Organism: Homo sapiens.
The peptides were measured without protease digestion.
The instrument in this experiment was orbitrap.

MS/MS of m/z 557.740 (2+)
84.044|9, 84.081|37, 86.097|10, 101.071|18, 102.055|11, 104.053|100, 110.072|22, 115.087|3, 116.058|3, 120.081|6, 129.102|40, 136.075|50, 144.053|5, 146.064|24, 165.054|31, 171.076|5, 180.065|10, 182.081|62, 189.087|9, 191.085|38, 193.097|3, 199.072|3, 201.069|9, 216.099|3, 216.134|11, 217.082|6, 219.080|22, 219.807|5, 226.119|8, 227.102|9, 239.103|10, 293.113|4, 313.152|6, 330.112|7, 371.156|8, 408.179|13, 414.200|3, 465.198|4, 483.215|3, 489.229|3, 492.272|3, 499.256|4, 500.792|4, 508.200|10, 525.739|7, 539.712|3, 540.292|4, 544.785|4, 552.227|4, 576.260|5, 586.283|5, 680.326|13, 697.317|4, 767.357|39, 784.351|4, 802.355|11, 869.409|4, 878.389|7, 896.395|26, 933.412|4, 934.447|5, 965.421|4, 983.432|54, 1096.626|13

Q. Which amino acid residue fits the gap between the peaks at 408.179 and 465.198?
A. The peaks are 57.019 apart, matching glycine (G) with residue mass 57.021.

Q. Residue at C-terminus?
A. Tyrosine, symbol Y.

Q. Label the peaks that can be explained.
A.
M immonium 104.05
y(1) 182.08
y(9) 983.43
Y immonium 136.08
y(7) 767.36
a(2) 191.09
K-NH3 immonium 84.08
y(8) 896.40
b(2) 219.08
y(3) 408.18
y(6) 680.33
E immonium 102.06
int. SK 216.13
int. SE-CO 189.09
E-H2O immonium 84.04
b(2)-H2O 201.07
int. PE 227.10
int. SGPE 371.16
b(3)-H2O 330.11
y(8)-H2O 878.39
int. SE 217.08
y(5) 552.23
y(9)-H2O 965.42
y(2)-H2O 293.11
y(4) 465.20
int. SE-H2O 199.07
y(9)-H2O(2+) 483.22

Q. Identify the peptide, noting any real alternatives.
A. MSESKSGPEY (confident, 99%)

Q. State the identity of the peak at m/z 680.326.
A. m/z 680.326 is assigned as y(6), that is, the last 6 residues (KSGPEY), charge 1+.